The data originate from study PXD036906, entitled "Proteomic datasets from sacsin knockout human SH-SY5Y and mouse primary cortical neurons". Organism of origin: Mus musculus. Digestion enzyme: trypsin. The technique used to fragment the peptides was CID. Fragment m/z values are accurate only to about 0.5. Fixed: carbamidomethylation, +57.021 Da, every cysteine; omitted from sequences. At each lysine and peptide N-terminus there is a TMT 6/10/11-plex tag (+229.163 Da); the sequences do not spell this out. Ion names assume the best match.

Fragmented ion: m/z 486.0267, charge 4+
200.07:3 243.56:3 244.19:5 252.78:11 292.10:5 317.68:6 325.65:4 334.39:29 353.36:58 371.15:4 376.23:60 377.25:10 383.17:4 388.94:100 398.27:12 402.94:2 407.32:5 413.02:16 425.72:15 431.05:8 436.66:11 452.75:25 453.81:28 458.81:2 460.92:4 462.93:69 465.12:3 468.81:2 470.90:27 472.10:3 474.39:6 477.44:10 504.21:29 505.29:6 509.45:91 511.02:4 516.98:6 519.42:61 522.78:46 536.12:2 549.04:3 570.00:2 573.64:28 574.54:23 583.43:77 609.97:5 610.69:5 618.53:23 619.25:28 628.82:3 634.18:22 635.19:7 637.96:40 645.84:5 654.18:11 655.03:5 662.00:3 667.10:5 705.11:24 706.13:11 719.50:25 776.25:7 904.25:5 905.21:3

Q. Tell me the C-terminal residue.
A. Lysine, symbol K.

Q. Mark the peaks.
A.
y2 2+ 252.78
y1 376.23
y1 iso1 377.25
b6 2+ 388.94
y4 2+ 398.27
b7 2+ 452.75
y5 2+ 462.93
b3 470.90
y2 504.21
y2 iso1 505.29
b8 2+ 509.45
y6 2+ 519.42
b9 2+ 573.64
y7 2+ 583.43
y8 2+ 619.25
b4 634.18
b4 iso1 635.19
b10 2+ 637.96
y9 2+ 654.18
y3 667.10
b5 705.11
b5 iso1 706.13
b11 2+ 719.50
b6 776.25
b7 904.25
b7 iso1 905.21

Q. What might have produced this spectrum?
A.
  VAAYAAQLEQYQK (99%)

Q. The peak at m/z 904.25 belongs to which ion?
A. For m/z 904.25, the assignment is b7: the first 7 residues (VAAYAAQ), charge 1+.

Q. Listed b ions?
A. b3, b4, b5, b6, b7, b8, b9, b10 and b11.